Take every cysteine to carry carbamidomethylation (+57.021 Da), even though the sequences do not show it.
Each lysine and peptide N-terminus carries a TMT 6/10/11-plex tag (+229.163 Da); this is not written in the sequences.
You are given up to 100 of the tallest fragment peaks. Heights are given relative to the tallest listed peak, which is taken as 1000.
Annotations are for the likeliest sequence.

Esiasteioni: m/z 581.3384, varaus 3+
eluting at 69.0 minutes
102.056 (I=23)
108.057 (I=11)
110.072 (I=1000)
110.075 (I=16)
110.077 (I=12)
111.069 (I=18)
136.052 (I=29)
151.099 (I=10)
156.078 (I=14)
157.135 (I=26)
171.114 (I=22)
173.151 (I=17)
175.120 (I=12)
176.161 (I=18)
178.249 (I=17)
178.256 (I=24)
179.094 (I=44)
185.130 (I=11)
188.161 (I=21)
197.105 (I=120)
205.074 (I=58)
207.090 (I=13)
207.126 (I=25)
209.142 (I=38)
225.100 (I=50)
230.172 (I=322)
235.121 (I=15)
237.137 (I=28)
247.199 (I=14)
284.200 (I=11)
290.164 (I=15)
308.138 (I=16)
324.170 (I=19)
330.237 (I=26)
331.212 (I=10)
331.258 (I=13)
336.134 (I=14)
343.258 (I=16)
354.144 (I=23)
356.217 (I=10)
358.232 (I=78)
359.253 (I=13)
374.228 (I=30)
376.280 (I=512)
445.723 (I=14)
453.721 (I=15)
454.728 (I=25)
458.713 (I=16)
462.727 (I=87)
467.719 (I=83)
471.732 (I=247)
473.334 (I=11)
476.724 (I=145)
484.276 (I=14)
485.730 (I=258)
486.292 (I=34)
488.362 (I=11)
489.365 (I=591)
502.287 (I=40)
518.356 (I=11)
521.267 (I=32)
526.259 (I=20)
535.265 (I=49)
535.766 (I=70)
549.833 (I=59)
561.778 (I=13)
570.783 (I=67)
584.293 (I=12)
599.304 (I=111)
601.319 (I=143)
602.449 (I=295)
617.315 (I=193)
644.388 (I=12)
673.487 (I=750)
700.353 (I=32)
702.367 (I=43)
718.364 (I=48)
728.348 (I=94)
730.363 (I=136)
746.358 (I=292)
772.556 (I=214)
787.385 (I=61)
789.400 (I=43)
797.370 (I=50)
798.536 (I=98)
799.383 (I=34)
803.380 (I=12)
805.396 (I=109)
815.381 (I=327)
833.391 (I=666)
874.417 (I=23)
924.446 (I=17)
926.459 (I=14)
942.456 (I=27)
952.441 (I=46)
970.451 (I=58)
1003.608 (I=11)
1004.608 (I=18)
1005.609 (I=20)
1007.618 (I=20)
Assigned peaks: no assignments
ID: none found

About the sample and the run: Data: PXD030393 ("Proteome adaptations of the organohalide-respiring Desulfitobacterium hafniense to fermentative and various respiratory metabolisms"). Biological source: Desulfitobacterium hafniense DCB-2. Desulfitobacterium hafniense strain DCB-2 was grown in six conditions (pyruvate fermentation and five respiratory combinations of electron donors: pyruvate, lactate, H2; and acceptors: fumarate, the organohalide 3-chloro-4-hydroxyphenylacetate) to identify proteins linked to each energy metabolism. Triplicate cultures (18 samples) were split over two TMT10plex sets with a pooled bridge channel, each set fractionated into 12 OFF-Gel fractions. Experimental condition: strain: DCB-2; material: cells; extract: OFF-Gel peptide fraction; fraction: 04. Enzymatic digestion was performed using trypsin. Tandem mass spectra were obtained on Orbitrap Fusion Lumos by means of HCD fragmentation.